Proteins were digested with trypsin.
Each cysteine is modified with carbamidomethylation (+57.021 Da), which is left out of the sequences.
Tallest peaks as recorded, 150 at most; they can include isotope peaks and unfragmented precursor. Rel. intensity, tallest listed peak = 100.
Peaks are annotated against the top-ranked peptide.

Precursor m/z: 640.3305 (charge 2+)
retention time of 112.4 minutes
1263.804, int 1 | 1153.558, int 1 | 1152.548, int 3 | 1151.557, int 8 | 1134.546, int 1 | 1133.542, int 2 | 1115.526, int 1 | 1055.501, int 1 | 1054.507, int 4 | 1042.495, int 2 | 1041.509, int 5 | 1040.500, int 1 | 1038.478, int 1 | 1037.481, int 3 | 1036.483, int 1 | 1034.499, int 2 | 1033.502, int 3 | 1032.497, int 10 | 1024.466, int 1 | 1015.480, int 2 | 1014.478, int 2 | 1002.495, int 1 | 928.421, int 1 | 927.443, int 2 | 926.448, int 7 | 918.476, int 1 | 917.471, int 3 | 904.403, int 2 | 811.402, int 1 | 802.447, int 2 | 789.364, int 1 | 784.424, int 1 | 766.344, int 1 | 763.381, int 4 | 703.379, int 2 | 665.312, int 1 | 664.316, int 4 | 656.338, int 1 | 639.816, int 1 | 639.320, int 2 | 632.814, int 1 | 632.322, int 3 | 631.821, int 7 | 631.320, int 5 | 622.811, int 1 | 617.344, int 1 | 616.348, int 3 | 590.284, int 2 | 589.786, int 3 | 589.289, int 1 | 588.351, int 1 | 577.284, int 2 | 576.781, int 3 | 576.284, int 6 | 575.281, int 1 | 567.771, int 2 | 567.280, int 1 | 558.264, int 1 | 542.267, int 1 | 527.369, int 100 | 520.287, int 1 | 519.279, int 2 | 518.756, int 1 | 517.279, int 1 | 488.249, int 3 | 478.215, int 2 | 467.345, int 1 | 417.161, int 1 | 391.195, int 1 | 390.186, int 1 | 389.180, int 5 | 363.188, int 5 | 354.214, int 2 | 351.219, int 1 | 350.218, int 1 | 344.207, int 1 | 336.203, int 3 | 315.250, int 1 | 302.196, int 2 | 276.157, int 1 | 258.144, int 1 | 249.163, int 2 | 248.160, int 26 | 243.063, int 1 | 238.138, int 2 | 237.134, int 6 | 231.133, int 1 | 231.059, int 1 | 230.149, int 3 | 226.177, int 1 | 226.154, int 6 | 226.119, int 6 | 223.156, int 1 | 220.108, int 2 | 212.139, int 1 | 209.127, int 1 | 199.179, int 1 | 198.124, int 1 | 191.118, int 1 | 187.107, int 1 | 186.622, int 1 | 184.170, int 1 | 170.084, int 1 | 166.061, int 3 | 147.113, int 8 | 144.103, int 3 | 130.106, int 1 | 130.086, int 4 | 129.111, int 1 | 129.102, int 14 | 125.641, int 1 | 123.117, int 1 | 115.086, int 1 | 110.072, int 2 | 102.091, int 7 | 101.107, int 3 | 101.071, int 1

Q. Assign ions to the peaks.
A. y1 +K = 147.113; y2 +T = 248.160; y3 +D = 363.188; y4 +D = 478.215; y6 +SV = 664.316; y7 +V = 763.381; y8 +Y = 926.448; y9 +Q = 1054.507; y10 +P = 1151.557; y10^2+ = 576.284; b2 +KP = 226.154; b3 +Q = 354.214; b4 +Y = 517.279; b5 +V = 616.348; b6 +S = 703.379; b7 +V = 802.447; b8 +D = 917.471; b9 +D = 1032.497; b10 +T = 1133.542; b10^2+ = 567.280; y1-H2O = 129.102; y1-NH3 = 130.086; y2-H2O = 230.149; y2-NH3 = 231.133; y9-NH3 = 1037.481; y9-H2O^2+ = 518.756; y10-NH3^2+ = 567.771; b2-NH3 = 209.127; b3-H2O = 336.203; a1 = 101.107; a5 = 588.351; precursor-H2O^2+ = 631.320; precursor-NH3^2+ = 631.821; int(VS) = 187.107; int(PQ-CO) = 198.124; int(PQ) = 226.119; int(DD) = 231.059; int(PQY) = 389.180; int(SVDD) = 417.161; int(PQYV) = 488.249; int(PQYVS) = 575.281; imm. Q = 101.071; y1-H2O M+1 = 130.106; y2 M+1 = 249.163; int(PQY) M+1 = 390.186; y10^2+ M+1 = 576.781; y10^2+ M+2 = 577.284; precursor-NH3^2+ M+1 = 632.322; b8 M+1 = 918.476; b9 M+1 = 1033.502; b9 M+2 = 1034.499; y9-NH3 M+1 = 1038.478; y9 M+1 = 1055.501; b10 M+1 = 1134.546

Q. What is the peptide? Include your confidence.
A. KPQYVSVDDTK
Match confidence: 99%
Runners-up: none close

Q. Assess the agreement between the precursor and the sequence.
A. Compared with the calculated m/z (640.3301), the error amounts to +0.7 ppm.

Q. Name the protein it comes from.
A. Sodium:calcium antiporter (B0X56_07775, A0ABD6QVF6, Helicobacter pylori), residues 63 to 73 (not unique: other genes encoding it, 8).